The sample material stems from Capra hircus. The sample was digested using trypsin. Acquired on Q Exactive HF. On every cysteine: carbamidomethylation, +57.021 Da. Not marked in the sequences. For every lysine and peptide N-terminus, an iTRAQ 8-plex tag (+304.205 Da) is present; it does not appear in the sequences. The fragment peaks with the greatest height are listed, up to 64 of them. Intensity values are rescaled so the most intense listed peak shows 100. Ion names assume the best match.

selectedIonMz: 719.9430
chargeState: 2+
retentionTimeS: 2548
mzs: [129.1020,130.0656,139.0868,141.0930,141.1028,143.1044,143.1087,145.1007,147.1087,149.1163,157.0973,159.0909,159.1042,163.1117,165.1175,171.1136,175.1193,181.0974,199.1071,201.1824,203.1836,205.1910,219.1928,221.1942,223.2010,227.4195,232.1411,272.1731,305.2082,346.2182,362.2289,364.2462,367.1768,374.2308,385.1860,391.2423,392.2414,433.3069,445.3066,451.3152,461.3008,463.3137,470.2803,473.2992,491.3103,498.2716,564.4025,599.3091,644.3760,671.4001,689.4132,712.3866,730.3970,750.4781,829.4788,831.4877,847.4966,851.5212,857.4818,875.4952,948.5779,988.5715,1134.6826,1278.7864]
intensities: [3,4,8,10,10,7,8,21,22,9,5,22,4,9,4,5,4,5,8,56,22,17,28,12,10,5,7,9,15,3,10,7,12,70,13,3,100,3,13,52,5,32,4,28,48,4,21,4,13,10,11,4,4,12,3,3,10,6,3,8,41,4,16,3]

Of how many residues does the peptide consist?
Number of residues: 7.

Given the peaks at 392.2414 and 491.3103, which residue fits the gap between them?
A gap of 99.0689 fits valine (V), residue mass 99.0684.

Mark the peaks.
mz,ion
451.3152,y1
564.4025,y2
750.4781,y3
851.5212,y4
948.5779,y5
392.2414,b1
491.3103,b2
689.4132,b4
875.4952,b5
988.5715,b6
433.3069,y1-H2O
473.2992,b2-H2O
671.4001,b4-H2O
857.4818,b5-H2O
364.2462,a1
463.3137,a2
847.4966,a5
171.1136,internal PT-CO
181.0974,internal PT-H2O
199.1071,internal PT
367.1768,internal PTW-H2O
385.1860,internal PTW
498.2716,internal PTWL
159.0909,immonium W

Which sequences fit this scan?
SVPTWLK (confidence 0.99)

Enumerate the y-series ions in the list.
y1, y2, y3, y4 and y5.

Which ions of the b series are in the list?
b1, b2, b4, b5 and b6.

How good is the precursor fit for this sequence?
The error is -6.3 ppm, given a calculated m/z of 719.9475.